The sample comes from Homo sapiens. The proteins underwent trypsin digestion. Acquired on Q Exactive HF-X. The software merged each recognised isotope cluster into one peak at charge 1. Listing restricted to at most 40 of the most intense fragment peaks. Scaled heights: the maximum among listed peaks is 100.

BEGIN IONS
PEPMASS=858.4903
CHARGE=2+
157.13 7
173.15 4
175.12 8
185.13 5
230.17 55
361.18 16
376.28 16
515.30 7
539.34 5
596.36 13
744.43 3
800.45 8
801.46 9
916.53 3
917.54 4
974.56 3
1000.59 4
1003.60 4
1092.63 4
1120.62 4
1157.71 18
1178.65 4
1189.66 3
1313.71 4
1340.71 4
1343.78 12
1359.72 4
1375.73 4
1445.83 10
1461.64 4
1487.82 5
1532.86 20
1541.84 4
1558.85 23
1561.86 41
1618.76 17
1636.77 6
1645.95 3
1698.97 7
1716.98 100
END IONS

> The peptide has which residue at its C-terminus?
Lysine, written K.

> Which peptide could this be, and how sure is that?
ALSTGEK(+229.16)GFGYK(+229.16), confident, 99%

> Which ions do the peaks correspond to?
{"a2": 157.13, "b2": 185.13, "whole tag": 230.17, "y1": 376.28, "y2": 539.34, "y3": 596.36, "y5": 800.45, "b7": 916.53, "b7 isotope": 917.54, "a9": 1092.63, "b9": 1120.62, "y6": 1157.71, "b11": 1340.71, "y8": 1343.78}